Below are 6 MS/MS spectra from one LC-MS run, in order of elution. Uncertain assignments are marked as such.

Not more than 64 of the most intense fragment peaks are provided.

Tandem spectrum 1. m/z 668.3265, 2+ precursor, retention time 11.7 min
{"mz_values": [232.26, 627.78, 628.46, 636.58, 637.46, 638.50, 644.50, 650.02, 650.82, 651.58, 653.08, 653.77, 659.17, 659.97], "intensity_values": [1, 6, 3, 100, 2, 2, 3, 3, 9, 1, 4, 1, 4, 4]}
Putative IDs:
1) LGSGR[Methyl]GTGQM[Oxidation]EGR (long shot, 35%)
2) another sequence or form (likely, 65%)
Interpreted peaks:
mz,ion
232.26,y2
636.58,y5
637.46,y5 13C

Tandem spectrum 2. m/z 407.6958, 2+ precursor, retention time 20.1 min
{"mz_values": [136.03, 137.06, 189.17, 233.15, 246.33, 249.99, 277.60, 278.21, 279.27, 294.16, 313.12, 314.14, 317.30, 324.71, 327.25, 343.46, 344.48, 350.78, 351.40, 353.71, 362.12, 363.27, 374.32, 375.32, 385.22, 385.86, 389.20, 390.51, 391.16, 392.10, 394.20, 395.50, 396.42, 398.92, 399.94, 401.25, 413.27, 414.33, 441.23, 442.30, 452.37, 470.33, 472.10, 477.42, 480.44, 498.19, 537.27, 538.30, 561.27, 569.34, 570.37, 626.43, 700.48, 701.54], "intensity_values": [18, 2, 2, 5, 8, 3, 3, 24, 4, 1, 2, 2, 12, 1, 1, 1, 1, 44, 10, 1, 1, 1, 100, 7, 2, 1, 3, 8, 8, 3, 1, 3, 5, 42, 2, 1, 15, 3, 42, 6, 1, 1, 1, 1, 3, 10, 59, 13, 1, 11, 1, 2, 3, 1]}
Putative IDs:
1) GGYYGAGR[Methyl] (near certain, 99%)
Molecular formula: C36H51N11O11
Monoisotopic mass: 813.3770 Da
From protein: Heterogeneous nuclear ribonucleoprotein H3 (HNRNPH3, P31942)
Interpreted peaks:
mz,ion
189.17,y1
246.33,y2
317.30,y3
374.32,y4
537.27,y5
700.48,y6
350.78,y6^2
278.21,b3
441.23,b4
498.19,b5
569.34,b6
626.43,b7
413.27,a4
398.92,parent-H2O^2
136.03,Imm-Y
375.32,y4 13C
442.30,b4 13C
538.30,y5 13C
570.37,b6 13C
701.54,y6 13C

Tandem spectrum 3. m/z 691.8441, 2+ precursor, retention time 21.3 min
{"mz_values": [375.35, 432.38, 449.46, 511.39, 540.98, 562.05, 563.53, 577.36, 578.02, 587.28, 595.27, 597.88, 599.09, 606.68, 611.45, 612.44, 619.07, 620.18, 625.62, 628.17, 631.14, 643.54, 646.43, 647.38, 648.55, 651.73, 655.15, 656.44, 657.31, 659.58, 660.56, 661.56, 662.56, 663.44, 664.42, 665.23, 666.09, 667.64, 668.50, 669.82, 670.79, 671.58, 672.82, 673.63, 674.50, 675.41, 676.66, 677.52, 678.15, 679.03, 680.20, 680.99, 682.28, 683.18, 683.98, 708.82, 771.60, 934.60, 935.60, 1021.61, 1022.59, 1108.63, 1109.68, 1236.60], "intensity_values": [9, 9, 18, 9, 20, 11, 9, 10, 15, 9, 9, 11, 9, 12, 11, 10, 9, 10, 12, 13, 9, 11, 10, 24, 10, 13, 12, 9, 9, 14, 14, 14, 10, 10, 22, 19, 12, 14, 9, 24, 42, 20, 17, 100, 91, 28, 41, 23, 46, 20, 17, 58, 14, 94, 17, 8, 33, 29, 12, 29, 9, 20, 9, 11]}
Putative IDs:
1) WGR[Methyl]GTAQYSSQK (near certain, 98%)
Molecular formula: C60H91N19O19
Monoisotopic mass: 1381.6739 Da
From protein: Plakophilin-2 (PKP2, Q99959)
Interpreted peaks:
mz,ion
449.46,y4
612.44,y5
643.54,b6
771.60,b7
934.60,b8
1021.61,b9
1108.63,b10
1236.60,b11
683.18,parent-H2O^2
935.60,b8 13C
1022.59,b9 13C
1109.68,b10 13C

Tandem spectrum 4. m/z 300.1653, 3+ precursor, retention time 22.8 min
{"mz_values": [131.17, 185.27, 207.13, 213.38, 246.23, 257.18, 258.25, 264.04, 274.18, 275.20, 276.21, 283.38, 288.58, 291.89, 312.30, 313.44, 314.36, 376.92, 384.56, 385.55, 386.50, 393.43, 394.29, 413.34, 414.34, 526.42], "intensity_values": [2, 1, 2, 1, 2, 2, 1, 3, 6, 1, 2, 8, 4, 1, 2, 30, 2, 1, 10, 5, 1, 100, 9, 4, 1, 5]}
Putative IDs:
1) LC[Carbamidomethyl]VLHEK (very likely, 90%)
Molecular formula: C39H67N11O11S
Monoisotopic mass: 897.4742 Da
Interpreted peaks:
mz,ion
276.21,y2
413.34,y3
526.42,y4
264.04,y4^2
313.44,y5^2
393.43,y6^2
274.18,b2
384.56,y6-H2O^2
414.34,y3 13C

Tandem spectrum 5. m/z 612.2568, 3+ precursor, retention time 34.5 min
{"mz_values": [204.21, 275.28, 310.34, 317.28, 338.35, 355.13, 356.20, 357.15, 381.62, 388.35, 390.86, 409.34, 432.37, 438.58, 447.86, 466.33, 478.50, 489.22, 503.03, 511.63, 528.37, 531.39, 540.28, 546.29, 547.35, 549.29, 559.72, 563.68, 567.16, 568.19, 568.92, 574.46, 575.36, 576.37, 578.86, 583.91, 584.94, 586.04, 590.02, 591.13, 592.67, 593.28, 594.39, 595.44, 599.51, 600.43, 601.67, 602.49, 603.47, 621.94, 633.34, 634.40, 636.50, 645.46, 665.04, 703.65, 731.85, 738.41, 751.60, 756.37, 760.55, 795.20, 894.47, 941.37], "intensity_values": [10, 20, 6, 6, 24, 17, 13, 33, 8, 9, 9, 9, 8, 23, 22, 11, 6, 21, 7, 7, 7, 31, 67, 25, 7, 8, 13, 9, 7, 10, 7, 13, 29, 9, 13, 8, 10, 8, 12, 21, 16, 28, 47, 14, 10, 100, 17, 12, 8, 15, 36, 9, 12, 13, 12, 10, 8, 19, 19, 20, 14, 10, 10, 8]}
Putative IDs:
1) GGGGSGGYYGQGGM[Oxidation]SGGGWR[Methyl] (near certain, 99%)
Molecular formula: C76H107N25O27S
Monoisotopic mass: 1833.7489 Da
From protein: Heterogeneous nuclear ribonucleoprotein H3 (HNRNPH3, P31942)
Interpreted peaks:
mz,ion
432.37,y3
489.22,y4
546.29,y5
633.34,y6
317.28,y6^2
390.86,y7^2
894.47,y9
447.86,y9^2
511.63,y10^2
540.28,y11^2
621.94,y12^2
703.65,y13^2
731.85,y14^2
760.55,y15^2
593.28,b8
756.37,b9
941.37,b11
645.46,b15^2
357.15,y2-H2O
531.39,y11-H2O^2
355.13,b6-H2O
547.35,y5 13C
634.40,y6 13C

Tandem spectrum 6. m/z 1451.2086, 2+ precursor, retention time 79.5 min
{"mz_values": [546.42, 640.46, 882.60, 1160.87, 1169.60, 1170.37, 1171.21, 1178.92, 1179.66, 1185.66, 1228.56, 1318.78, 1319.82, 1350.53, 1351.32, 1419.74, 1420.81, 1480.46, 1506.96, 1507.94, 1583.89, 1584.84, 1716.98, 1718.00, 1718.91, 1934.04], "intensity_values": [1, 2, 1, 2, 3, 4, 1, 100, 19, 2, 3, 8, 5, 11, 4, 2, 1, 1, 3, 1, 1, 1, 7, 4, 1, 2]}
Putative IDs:
1) SDPFVPPAASSEPLSTPWNELNYVGGR[Methyl] (very likely, 85%)
2) another sequence or form (long shot, 15%)
Molecular formula: C131H193N33O42
Monoisotopic mass: 2900.3981 Da
From protein: A-kinase anchor protein 8 (AKAP8, O43823)
Interpreted peaks:
mz,ion
1318.78,y11
1419.74,y12
1506.96,y13
1716.98,y15
1178.92,y22^2
1228.56,y23^2
1350.53,y25^2
546.42,b5
882.60,b9
1185.66,b12
1583.89,b16
1169.60,y22-H2O^2
1319.82,y11 13C
1420.81,y12 13C
1507.94,y13 13C
1584.84,b16 13C
1718.00,y15 13C

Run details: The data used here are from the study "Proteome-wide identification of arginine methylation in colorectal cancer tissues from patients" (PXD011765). The material is from Homo sapiens. Pooled tumour tissue lysed in urea, reduced, alkylated, trypsin digested, C18 desalted; PTMScan MMA or ADMA motif antibody enrichment; nanoLC C18 120-min gradient, LTQ Orbitrap Velos top-20 data-dependent CID. Experimental condition: material: colon tumour tissue, pooled from 10 patients; clinical group: colorectal cancer stage II and III. Protein digestion was performed with trypsin. Tandem mass spectra were obtained on LTQ Orbitrap Velos by means of CID fragmentation. Fragments were measured at unit resolution, so match them within 0.5 m/z.